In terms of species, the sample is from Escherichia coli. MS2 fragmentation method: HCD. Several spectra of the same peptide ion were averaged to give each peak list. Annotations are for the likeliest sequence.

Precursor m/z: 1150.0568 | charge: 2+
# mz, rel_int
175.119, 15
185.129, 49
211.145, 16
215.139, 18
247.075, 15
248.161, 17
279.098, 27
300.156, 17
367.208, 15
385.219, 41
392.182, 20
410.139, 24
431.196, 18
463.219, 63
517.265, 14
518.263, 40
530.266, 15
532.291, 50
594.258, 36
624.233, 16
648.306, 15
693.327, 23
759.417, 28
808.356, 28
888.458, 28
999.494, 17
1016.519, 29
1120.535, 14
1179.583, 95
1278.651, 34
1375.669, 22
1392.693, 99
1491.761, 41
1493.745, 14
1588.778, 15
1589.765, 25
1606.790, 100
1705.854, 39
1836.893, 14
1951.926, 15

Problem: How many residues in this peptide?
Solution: It has 19 residues.

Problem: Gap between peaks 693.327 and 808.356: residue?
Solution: Gap: 115.029 | Match: aspartate (D) | Residue mass: 115.027

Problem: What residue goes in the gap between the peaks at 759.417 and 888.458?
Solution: The two peaks differ by 129.041; this matches glutamate (E), residue mass 129.043.

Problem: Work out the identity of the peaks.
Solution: 248.161 [y2], 385.219 [y3], 532.291 [y4], 759.417 [y6], 888.458 [y7], 1016.519 [y8], 1179.583 [y9], 1278.651 [y10], 1392.693 [y11], 1491.761 [y12], 1606.790 [y13], 1705.854 [y14], 1836.893 [y15], 1951.926 [y16], 185.129 [b2], 463.219 [b4], 594.258 [b5], 693.327 [b6], 808.356 [b7], 1120.535 [b10], 367.208 [y3-H2O], 999.494 [y8-NH3], 1375.669 [y11-NH3], 1588.778 [y13-H2O], 1589.765 [y13-NH3], 247.075 [int(DM)], 279.098 [int(YD)], 392.182 [int(LYD)], 410.139 [int(YDM)]

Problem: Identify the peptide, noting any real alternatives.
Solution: ALYDMVDVNVYQENIFHTK (confidence 99%)

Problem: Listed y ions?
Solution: y2, y3, y4, y6, y7, y8, y9, y10, y11, y12, y13, y14, y15 and y16.